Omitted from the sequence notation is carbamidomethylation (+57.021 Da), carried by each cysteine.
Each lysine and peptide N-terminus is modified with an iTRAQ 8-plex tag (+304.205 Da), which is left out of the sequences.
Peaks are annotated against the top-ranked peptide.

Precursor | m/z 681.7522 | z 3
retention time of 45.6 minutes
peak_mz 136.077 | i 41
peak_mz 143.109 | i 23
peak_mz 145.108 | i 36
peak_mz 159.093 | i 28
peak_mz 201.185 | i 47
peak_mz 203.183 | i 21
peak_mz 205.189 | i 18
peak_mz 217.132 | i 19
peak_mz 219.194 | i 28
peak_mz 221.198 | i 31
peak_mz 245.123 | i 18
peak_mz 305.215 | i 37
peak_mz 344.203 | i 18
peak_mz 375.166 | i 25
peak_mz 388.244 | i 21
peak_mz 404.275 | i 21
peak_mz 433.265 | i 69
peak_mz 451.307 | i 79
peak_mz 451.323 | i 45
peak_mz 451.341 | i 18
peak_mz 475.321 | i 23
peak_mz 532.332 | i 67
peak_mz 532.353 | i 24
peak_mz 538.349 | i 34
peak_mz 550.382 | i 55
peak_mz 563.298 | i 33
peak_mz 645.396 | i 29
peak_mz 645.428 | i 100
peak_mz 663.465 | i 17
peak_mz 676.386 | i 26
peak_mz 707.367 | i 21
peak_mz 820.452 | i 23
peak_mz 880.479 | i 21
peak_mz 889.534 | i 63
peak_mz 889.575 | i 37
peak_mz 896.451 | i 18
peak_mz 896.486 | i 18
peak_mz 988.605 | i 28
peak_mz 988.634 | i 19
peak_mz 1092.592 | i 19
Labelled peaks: [(451.323, "y1"), (550.382, "y2"), (663.465, "y3"), (433.265, "b1"), (532.332, "b2"), (645.428, "b3"), (889.534, "b5"), (988.605, "b6"), (136.077, "Imm-Y")]
Top candidate: QVLPFVYQTIVK 0.99
PTMs: only the fixed ones | Formula: C84[13C]14H159N21[15N]2O23 | Share of listed intensity explained: 37% | Bonds covered: 8 of 11 | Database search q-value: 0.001 | Protein match: 5'-3' exoribonuclease 1 (XRN1, A0ABI7YY37) | Location: 824-835 | Neutral mass: 2042.235 Da

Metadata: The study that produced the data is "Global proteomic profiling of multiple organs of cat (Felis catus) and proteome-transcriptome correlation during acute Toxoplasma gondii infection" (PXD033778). Sampled organism(s): Felis catus. Sample details: time: 7 days post-infection. Digestion of the proteins employed trypsin. The data come from TripleTOF 5600.